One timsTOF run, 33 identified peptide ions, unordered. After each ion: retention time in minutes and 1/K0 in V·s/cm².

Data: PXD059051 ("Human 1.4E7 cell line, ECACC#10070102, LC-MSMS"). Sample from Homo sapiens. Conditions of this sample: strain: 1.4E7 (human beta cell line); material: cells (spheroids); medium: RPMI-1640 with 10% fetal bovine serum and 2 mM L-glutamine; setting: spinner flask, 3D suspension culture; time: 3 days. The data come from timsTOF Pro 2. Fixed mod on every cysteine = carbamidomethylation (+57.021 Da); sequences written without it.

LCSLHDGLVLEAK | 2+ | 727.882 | 22.6 min | 1.033
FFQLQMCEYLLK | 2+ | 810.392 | 39.9 min | 1.089
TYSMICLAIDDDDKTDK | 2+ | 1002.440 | 30.4 min | 1.239
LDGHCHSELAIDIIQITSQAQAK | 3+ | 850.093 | 34.9 min | 1.097
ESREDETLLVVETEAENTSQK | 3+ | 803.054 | 30.5 min | 1.037
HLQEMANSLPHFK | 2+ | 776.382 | 20.6 min | 1.104
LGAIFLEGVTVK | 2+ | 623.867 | 35.6 min | 0.920
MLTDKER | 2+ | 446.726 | 5.3 min | 0.798
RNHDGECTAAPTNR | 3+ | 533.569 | 4.5 min | 0.763
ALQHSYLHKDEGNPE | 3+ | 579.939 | 7.7 min | 0.847
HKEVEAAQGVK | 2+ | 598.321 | 4.5 min | 0.882
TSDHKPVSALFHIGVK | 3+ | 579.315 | 21.3 min | 0.865
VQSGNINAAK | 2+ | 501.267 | 5.7 min | 0.804
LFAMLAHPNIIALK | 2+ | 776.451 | 35.5 min | 1.100
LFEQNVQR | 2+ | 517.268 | 12.5 min | 0.841
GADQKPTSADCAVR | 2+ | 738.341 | 6.1 min | 0.959
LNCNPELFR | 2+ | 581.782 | 21.2 min | 0.881
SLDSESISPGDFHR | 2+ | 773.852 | 19.7 min | 1.020
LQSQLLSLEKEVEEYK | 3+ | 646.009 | 34.9 min | 0.922
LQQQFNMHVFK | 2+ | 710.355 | 23.3 min | 1.003
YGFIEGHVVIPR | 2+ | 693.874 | 27.7 min | 1.019
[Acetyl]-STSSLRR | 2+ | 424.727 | 6.9 min | 0.772
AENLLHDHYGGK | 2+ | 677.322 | 10.0 min | 0.934
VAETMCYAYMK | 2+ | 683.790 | 20.9 min | 0.978
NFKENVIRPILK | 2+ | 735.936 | 19.4 min | 1.040
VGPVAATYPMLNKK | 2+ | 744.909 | 20.5 min | 1.066
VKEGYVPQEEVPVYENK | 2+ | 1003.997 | 19.4 min | 1.166
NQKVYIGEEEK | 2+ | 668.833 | 12.3 min | 0.994
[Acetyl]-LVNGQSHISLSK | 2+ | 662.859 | 21.5 min | 0.962
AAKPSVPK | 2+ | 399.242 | 5.1 min | 0.798
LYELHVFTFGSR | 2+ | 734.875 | 33.3 min | 1.025
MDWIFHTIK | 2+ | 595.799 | 32.2 min | 0.922
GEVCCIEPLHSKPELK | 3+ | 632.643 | 16.3 min | 0.864